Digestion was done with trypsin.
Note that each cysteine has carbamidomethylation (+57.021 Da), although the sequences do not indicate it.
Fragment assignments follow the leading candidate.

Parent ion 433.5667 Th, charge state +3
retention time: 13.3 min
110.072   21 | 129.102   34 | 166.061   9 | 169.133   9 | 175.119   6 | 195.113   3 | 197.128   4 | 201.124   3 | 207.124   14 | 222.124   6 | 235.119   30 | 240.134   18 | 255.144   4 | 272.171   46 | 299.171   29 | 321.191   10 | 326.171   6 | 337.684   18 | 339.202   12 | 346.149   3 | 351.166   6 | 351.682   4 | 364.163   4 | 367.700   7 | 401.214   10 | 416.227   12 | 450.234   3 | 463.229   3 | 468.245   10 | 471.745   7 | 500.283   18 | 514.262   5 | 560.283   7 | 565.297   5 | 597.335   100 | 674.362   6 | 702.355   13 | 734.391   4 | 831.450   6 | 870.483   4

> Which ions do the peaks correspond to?
Imm-H at 110.072 | internal-PV-28 at 169.133 | y(1) at 175.119 | internal-PV at 197.128 | internal-PH-28 at 207.124 | b(2)-18 at 222.124 | internal-PH at 235.119 | b(2) at 240.134 | y(2)-17 at 255.144 | y(2) at 272.171 | y(5)^2 at 299.171 | b(3)-18 at 321.191 | internal-VEP at 326.171 | b(3) at 339.202 | internal-EPH-18 at 346.149 | b(6)^2 at 351.682 | internal-EPH at 364.163 | y(6)^2 at 367.700 | y(3) at 401.214 | y(7)^2 at 416.227 | b(4)-18 at 450.234 | internal-VEPH at 463.229 | b(4) at 468.245 | y(8)-18^2 at 471.745 | y(4) at 500.283 | b(9)^2 at 514.262 | internal-PHPVE at 560.283 | b(5) at 565.297 | y(5) at 597.335 | a(6) at 674.362 | b(6) at 702.355 | y(6) at 734.391 | y(7) at 831.450

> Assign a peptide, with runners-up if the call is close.
#1 (pyro)-QKVEPHPVEPR - almost certain